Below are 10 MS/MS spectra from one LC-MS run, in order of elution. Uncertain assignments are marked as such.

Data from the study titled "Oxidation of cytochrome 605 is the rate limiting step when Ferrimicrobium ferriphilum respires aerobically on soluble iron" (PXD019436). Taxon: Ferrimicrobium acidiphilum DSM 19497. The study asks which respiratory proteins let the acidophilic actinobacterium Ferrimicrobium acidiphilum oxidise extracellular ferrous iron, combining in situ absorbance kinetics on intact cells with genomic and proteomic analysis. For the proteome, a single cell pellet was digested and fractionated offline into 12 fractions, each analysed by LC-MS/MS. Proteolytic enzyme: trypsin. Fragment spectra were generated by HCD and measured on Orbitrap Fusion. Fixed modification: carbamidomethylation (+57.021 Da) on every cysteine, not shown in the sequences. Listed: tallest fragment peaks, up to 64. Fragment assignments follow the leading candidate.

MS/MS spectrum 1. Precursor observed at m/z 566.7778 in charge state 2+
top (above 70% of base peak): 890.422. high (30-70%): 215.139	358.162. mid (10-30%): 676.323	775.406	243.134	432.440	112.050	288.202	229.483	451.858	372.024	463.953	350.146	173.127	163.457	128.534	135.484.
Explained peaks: 288.202 = y2 +IR, 676.323 = y6, 775.406 = y7 +V, 890.422 = y8 +D, 243.134 = b2 +LE, 358.162 = b3 +D, 215.139 = a2
Putative IDs:
* LEDVTDGDIR, probability 0.85
Mass error: +0.2 ppm; Explained intensity: 58%; Observed mass: 1131.541 Da; Termini: one end was not made by the enzyme

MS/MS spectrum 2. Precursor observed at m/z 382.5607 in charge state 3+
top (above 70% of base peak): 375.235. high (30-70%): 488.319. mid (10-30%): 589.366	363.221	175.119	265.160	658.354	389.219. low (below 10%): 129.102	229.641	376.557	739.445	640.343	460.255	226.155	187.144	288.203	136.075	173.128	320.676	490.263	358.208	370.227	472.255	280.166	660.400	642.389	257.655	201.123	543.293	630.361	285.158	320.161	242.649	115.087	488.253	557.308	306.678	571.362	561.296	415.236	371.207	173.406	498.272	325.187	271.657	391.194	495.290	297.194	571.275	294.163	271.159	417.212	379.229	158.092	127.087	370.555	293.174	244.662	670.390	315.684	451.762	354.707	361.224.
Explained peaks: 175.119 = y1 +R, 288.203 = y2 +I, 375.235 = y3 +S, 488.319 = y4 +I, 244.662 = y4²⁺, 589.366 = y5 +T, 660.400 = y6 +A, 379.229 = y7²⁺ +P, 226.155 = b2 +PK, 389.219 = b3 +Y, 557.308 = b5 +PA, 658.354 = b6 +T, 158.092 = y1-NH3, 358.208 = y3-NH3, 642.389 = y6-H2O, 739.445 = y7-H2O, 370.227 = y7-H2O²⁺, 451.762 = y8-H2O²⁺, 371.207 = b3-H2O, 640.343 = b6-H2O, 320.676 = b6-H2O²⁺, 361.224 = a3, 630.361 = a6, 376.557 = precursor-H2O³⁺, 173.128 = internal IS-CO, 201.123 = internal IS, 460.255 = internal KYPA, 136.075 = immonium Y
Putative IDs:
* PKYPATISIR, probability 0.99
Mass error: -0.2 ppm; Explained intensity: 70%; Observed mass: 1144.660 Da; Termini: one end was not made by the enzyme

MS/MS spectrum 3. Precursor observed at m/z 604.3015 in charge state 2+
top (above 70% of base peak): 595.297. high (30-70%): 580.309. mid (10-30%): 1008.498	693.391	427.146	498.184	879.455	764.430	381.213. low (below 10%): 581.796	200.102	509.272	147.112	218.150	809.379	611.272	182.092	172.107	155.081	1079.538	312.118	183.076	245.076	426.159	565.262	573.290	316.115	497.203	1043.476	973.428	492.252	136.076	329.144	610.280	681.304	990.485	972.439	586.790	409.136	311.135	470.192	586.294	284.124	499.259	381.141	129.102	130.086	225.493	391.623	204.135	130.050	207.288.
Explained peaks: 147.112 = y1 +K, 218.150 = y2 +A, 381.213 = y3 +Y, 509.272 = y4 +Q, 580.309 = y5 +A, 693.391 = y6 +I, 764.430 = y7 +A, 879.455 = y8 +D, 1008.498 = y9 +Q(+0.98), 1079.538 = y10 +A, 200.102 = b2 +QA, 329.144 = b3 +Q(+0.98), 129.102 = y1-H2O, 130.086 = y1-NH3, 990.485 = y9-H2O, 182.092 = b2-H2O, 183.076 = b2-NH3, 311.135 = b3-H2O, 312.118 = b3-NH3, 426.159 = b4-H2O, 427.146 = b4-NH3, 497.203 = b5-H2O, 498.184 = b5-NH3, 610.280 = b6-H2O, 611.272 = b6-NH3, 809.379 = b8-H2O, 972.439 = b9-H2O, 973.428 = b9-NH3, 1043.476 = b10-H2O, 172.107 = a2, 595.297 = precursor-H2O²⁺, 245.076 = internal Q(+0.98)D, 316.115 = internal AQ(+0.98)D, 136.076 = immonium Y
Putative IDs:
* QAQ(+0.98)DAIAQYAK, probability 0.99
Mass error: +0.3 ppm; Explained intensity: 89%; Observed mass: 1206.588 Da

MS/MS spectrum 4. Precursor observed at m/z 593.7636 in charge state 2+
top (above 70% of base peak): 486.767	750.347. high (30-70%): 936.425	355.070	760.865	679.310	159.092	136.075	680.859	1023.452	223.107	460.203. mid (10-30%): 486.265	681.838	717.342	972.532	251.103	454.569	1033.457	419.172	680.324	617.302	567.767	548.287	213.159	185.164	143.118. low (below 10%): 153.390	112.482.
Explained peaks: 679.310 = y6, 750.347 = y7 +A, 936.425 = y8 +W, 1023.452 = y9 +S, 251.103 = b2 +YS, 460.203 = y8-NH3²⁺, 419.172 = b3-H2O, 223.107 = a2, 136.075 = immonium Y, 159.092 = immonium W
Putative IDs:
* YSWASNMEAK, probability 0.90
Mass error: +0.2 ppm; Explained intensity: 45%; Observed mass: 1185.513 Da; Termini: one end was not made by the enzyme

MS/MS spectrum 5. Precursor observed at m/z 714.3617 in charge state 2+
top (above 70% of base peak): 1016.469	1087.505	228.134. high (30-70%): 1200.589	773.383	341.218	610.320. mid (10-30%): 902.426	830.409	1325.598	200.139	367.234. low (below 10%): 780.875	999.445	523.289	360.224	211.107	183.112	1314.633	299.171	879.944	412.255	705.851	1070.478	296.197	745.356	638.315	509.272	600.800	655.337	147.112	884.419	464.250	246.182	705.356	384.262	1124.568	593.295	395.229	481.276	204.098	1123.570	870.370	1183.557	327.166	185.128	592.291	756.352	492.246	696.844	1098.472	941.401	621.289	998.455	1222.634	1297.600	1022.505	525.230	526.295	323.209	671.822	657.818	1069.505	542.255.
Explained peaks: 147.112 = y1 +K, 246.182 = y2 +V, 360.224 = y3 +N, 523.289 = y4 +Y, 610.320 = y5 +S, 773.383 = y6 +Y, 902.426 = y7 +E, 1016.469 = y8 +N, 1087.505 = y9 +A, 1200.589 = y10 +L, 600.800 = y10²⁺, 1314.633 = y11 +N, 657.818 = y11²⁺, 228.134 = b2 +LN, 341.218 = b3 +L, 412.255 = b4 +A, 526.295 = b5 +N, 655.337 = b6 +E, 593.295 = y5-NH3, 756.352 = y6-NH3, 884.419 = y7-H2O, 998.455 = y8-H2O, 999.445 = y8-NH3, 1069.505 = y9-H2O, 1070.478 = y9-NH3, 1183.557 = y10-NH3, 592.291 = y10-NH3²⁺, 1297.600 = y11-NH3, 211.107 = b2-NH3, 323.209 = b3-H2O, 395.229 = b4-NH3, 509.272 = b5-NH3, 638.315 = b6-NH3, 200.139 = a2, 384.262 = a4, 705.356 = precursor-H2O²⁺, 705.851 = precursor-NH3²⁺, 185.128 = internal LA, 299.171 = internal NLA
Putative IDs:
* LNLANEYSYNVK, probability 0.99
Mass error: -0.3 ppm; Explained intensity: 84%; Observed mass: 1426.709 Da; Termini: one end was not made by the enzyme

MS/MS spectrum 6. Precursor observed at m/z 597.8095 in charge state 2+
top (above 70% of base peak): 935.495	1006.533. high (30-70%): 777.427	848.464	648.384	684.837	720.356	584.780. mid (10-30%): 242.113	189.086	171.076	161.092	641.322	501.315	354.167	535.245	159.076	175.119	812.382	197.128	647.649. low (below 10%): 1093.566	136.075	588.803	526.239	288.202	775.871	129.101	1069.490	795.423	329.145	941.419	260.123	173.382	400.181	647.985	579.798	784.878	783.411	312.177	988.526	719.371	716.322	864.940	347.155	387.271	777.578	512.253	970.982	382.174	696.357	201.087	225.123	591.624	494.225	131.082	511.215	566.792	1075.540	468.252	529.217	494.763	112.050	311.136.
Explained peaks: 175.119 = y1 +R, 288.202 = y2 +L, 387.271 = y3 +V, 501.315 = y4 +N, 648.384 = y5 +F, 777.427 = y6 +E, 848.464 = y7 +A, 935.495 = y8 +S, 468.252 = y8²⁺, 1006.533 = y9 +A, 1093.566 = y10 +S, 189.086 = b2 +TS, 260.123 = b3 +A, 347.155 = b4 +S, 988.526 = y9-H2O, 494.763 = y9-H2O²⁺, 171.076 = b2-H2O, 242.113 = b3-H2O, 329.145 = b4-H2O, 400.181 = b5-H2O, 161.092 = a2, 588.803 = precursor-H2O²⁺, 131.082 = internal SA-CO, 159.076 = internal SA, 201.087 = internal AE
Putative IDs:
* TSASAEFNVLR, probability 0.99
Mass error: +0.3 ppm; Explained intensity: 61%; Observed mass: 1193.604 Da; Termini: one end was not made by the enzyme

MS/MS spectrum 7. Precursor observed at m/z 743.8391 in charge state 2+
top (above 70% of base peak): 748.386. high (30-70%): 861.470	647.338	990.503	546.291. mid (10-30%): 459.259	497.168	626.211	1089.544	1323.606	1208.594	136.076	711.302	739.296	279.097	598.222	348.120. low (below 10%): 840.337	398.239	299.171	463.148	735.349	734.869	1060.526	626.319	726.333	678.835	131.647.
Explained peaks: 459.259 = y5, 546.291 = y6 +S, 647.338 = y7 +T, 748.386 = y8 +T, 861.470 = y9 +L, 990.503 = y10 +E, 1208.594 = y11 +W(+31.99), 1323.606 = y12 +D, 279.097 = b2 +YD, 497.168 = b3 +W(+31.99), 626.211 = b4 +E, 739.296 = b5 +L, 840.337 = b6 +T, 711.302 = a5, 348.120 = internal W(+31.99)E, 463.148 = internal DW(+31.99)E, 136.076 = immonium Y
Putative IDs:
* YDW(+31.99)ELTTSPSGAK, probability 0.90
Mass error: +0.9 ppm; Explained intensity: 82%; Observed mass: 1485.664 Da

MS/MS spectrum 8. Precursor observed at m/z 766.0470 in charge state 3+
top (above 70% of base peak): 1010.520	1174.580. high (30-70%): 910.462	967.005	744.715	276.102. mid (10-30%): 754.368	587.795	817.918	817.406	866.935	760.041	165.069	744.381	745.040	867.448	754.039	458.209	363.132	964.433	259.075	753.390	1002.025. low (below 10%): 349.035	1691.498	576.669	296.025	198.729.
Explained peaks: 964.433 = y8, 1174.580 = y10 +PL, 587.795 = y10²⁺, 817.406 = y14²⁺, 910.462 = y16²⁺ +SV, 967.005 = y17²⁺ +L, 1010.520 = y18²⁺ +S, 276.102 = b2 +M(+15.99)Q, 363.132 = b3 +S, 744.381 = y13-NH3²⁺, 259.075 = b2-NH3, 458.209 = b4-H2O, 760.041 = precursor-NH3³⁺
Putative IDs:
* M(+15.99)QSLSVETTKPLSEAEEMIR selected as M+1, probability 0.90
Explained intensity: 64%; Observed mass: 2295.119 Da (M+1 peak)

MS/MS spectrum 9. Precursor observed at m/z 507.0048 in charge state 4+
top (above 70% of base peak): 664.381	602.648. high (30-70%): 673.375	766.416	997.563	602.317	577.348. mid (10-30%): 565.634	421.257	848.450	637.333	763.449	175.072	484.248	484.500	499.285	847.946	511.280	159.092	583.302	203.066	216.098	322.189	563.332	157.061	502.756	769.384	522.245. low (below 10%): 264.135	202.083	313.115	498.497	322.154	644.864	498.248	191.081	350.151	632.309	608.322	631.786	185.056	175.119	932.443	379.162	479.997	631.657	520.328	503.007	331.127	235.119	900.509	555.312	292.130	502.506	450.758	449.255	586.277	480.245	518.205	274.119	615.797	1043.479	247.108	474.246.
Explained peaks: 175.119 = y1 +R, 322.189 = y2 +F, 421.257 = y3 +V, 520.328 = y4 +V, 577.348 = y5 +G, 664.381 = y6 +S, 763.449 = y7 +V, 900.509 = y8 +H, 450.758 = y8²⁺, 997.563 = y9 +P, 499.285 = y9²⁺, 563.332 = y10²⁺ +K, 644.864 = y11²⁺ +Y, 673.375 = y12²⁺ +G, 449.255 = y12³⁺, 766.416 = y13²⁺ +W, 511.280 = y13³⁺, 847.946 = y14²⁺ +Y, 565.634 = y14³⁺, 202.083 = b2 +NS, 331.127 = b3 +Q(+0.98), 631.786 = b10²⁺, 185.056 = b2-NH3, 313.115 = b3-H2O, 502.506 = precursor-H2O⁴⁺, 235.119 = internal PH, 322.154 = internal YW-CO, 350.151 = internal YW, 159.092 = immonium W, 848.450 = y14²⁺ M+1
Putative IDs:
* NSQ(+0.98)YWGYKPHVSGVVFR, probability 0.50
* N(+0.98)SQYWGYKPHVSGVVFR, probability 0.45
The site of the modification is ambiguous.
Observed mass: 2023.990 Da

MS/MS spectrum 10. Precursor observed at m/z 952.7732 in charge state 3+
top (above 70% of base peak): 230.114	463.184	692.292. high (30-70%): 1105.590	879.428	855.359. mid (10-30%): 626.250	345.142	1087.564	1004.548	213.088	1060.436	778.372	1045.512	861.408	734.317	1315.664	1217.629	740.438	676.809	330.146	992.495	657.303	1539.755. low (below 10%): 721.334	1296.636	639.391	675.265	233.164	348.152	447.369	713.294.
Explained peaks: 230.114 = y2 +PN, 345.142 = y3 +D, 692.292 = y6 +PSY, 855.359 = y7 +Y, 639.391 = b6, 740.438 = b7 +T, 1004.548 = b9 +TY, 1105.590 = b10 +T, 213.088 = y2-NH3, 675.265 = y6-NH3, 463.184 = internal PSYD
Putative IDs:
* LLPPFATTYTPSYSGAGGGYYPSYDPN, probability 0.90
Mass error: +0.4 ppm; Explained intensity: 61%; Observed mass: 2855.298 Da; Termini: one end was not made by the enzyme